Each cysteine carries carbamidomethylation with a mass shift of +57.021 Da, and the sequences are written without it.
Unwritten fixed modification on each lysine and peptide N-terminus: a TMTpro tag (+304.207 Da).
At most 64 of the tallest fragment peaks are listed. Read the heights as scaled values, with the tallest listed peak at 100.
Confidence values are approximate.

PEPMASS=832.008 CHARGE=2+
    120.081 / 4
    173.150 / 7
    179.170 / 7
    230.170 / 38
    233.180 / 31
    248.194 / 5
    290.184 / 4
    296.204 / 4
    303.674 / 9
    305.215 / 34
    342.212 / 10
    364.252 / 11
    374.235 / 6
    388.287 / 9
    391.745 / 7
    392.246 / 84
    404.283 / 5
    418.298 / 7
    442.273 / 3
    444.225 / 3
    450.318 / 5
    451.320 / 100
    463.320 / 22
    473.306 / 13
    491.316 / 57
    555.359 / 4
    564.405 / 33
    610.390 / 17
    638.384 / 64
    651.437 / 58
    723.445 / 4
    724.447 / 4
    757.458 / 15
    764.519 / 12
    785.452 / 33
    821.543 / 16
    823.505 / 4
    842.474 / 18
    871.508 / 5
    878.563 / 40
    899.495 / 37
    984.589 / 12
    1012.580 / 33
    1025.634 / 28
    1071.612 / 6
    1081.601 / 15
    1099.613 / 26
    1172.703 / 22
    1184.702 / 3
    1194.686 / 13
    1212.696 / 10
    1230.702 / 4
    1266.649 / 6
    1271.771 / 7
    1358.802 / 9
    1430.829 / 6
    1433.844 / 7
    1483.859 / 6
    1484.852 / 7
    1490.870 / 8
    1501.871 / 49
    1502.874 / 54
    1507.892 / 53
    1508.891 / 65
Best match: SVFFGGLSIK
Confidence: very high
Next best: none
Calculated mass: 1662.0002 Da; Bonds covered: 9 of 9; Protein: ATP-dependent RNA helicase DDX39A (DDX39A, O00148); Residues: 145-154; Organism: Homo sapiens; Termini: one end was not made by the enzyme; Order not fixed by the main ion series: none
Fragment assignments: y1 451.320, b1 392.246, b3 638.384, y3 651.437, b2 491.316, y6 878.563, b6 899.495, cleaved tag 305.215, y2 564.405, b4 785.452, b7 1012.580, y7 1025.634, b8 1099.613, y8 1172.703, a2 463.320, b5 842.474, a3 610.390, y5 821.543, b8-H2O 1081.601, a4 757.458, b2-H2O 473.306, b9-H2O 1194.686, a7 984.589, y4 764.519, a1 364.252, b9 1212.696, y9 1271.771, a8 1071.612, immonium F 120.081, a9 1184.702

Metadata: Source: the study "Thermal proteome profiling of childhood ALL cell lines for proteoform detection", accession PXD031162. The sample was prepared from Homo sapiens. Sample details: material: cells; health: childhood B cell precursor acute lymphoblastic leukemia; extract: soluble protein after heat treatment; fraction: 56. For digestion, trypsin was used. The fragmentation method was HCD, and the measurements were made on Q Exactive HF.